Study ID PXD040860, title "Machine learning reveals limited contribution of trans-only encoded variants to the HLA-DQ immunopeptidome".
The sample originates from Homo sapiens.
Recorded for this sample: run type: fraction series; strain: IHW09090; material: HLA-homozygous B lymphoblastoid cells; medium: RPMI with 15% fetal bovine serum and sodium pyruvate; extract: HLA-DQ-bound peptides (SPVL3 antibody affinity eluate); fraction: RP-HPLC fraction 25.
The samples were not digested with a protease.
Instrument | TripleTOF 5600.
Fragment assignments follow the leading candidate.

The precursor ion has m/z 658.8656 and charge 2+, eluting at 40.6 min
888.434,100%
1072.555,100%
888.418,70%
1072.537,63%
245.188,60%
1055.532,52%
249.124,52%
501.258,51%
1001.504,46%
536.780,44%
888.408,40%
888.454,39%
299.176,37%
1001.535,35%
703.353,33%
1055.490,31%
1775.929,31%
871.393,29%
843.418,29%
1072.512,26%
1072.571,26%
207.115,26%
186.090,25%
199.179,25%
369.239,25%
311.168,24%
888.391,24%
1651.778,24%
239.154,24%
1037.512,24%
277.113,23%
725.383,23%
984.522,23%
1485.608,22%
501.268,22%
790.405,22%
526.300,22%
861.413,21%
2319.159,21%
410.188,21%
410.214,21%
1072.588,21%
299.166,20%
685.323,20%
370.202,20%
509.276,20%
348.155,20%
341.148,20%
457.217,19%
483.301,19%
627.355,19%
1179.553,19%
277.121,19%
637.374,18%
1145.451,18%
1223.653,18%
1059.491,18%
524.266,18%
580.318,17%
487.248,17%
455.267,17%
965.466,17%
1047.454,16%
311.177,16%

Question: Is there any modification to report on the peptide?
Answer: No reportable modification.

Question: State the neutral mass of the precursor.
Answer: Neutral mass: 1315.717 Da; formula: (m/z − 1.00728) × 2.

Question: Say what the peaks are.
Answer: 245.188 -> y2, 277.121 -> b2, 348.155 -> b3, 703.353 -> b7, 888.418 -> b9, 1001.504 -> b10, 1072.537 -> b11, 685.323 -> b7-H2O, 871.393 -> b9-NH3, 1055.532 -> b11-NH3, 249.124 -> a2, 299.176 -> int. LAN, 370.202 -> int. ANIA

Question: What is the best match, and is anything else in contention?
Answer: FEAQGGLANIAIL
Confidence in the match: very strong

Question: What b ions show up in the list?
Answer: b2, b3, b7, b9, b10 and b11.

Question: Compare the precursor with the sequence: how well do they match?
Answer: The deviation from the calculated m/z of 658.8641 is +2.3 ppm.

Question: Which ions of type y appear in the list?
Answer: y2.

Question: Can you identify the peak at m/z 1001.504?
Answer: m/z 1001.504 is b10: the first 10 residues (FEAQGGLANI), charge 1+.